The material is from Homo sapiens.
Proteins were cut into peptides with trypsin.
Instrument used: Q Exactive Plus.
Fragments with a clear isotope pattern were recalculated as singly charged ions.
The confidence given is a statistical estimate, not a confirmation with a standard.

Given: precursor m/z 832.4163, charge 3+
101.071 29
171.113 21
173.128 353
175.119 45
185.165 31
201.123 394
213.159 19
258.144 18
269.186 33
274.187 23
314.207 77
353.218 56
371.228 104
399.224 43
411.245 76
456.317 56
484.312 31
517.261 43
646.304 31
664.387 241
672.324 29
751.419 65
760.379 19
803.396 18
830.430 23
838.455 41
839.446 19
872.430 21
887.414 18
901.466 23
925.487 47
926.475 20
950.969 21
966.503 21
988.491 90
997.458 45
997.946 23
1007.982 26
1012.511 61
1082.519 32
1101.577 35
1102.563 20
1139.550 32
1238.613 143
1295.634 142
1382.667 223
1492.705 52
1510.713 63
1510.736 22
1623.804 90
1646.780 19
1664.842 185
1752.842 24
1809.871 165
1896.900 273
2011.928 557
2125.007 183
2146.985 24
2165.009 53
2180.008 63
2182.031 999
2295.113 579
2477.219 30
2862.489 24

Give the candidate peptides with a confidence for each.
SLLGLDSGELQSGPESSSSPGVHVR
Conf.: confident
Alternative assignments: nothing close

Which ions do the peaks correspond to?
{"101.071": "Imm-Q", "171.113": "int(LG)", "173.128": "a2", "175.119": "y1", "201.123": "b2", "274.187": "y2", "314.207": "b3", "353.218": "b4-H2O", "371.228": "b4", "399.224": "int(LGLD)", "411.245": "y3", "456.317": "a5", "484.312": "b5", "664.387": "y6", "751.419": "y7", "803.396": "y16-H2O^2", "838.455": "y8", "872.430": "b9", "925.487": "y9", "997.458": "y20-H2O^2", "997.946": "y20-NH3^2", "1012.511": "y10", "1082.519": "y22-H2O^2", "1139.550": "y23-NH3^2", "1238.613": "y12", "1295.634": "y13", "1382.667": "y14", "1492.705": "y15-H2O", "1510.713": "y15", "1623.804": "y16", "1752.842": "y17", "1809.871": "y18", "1896.900": "y19", "2011.928": "y20", "2125.007": "y21", "2165.009": "y22-NH3", "2182.031": "y22", "2295.113": "y23"}

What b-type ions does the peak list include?
b2, b3, b4, b5 and b9.

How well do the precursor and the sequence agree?
Error in ppm: -1.2 (calculated m/z 832.4173).